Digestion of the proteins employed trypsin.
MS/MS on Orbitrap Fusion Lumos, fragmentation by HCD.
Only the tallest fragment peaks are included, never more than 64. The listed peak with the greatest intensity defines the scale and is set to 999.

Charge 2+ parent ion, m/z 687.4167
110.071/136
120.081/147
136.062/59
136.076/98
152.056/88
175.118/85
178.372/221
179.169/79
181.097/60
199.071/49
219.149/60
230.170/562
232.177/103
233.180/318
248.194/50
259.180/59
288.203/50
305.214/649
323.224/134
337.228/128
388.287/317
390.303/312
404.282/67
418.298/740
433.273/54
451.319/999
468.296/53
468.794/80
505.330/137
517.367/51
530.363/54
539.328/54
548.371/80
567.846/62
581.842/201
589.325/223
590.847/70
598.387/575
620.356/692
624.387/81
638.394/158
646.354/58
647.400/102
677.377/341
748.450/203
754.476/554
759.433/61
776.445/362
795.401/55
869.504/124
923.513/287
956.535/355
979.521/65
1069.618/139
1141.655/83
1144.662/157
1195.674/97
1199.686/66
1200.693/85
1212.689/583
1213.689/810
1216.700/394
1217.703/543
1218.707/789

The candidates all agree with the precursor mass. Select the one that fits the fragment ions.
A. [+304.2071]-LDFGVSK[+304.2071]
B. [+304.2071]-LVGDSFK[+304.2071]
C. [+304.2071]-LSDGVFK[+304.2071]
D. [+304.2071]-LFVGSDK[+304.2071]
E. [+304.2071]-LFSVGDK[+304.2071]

C
Matched b and y ions stand at 4 for A, 7 for B, 11 for C, 4 for D and 4 for E.

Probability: 99%
Fragment annotation:
451.319	y1
598.387	y2
754.476	y4
869.504	y5
956.535	y6
418.298	b1
505.330	b2
620.356	b3
677.377	b4
776.445	b5
923.513	b6
390.303	a1
748.450	a5
120.081	imm(F)
305.214	tag ion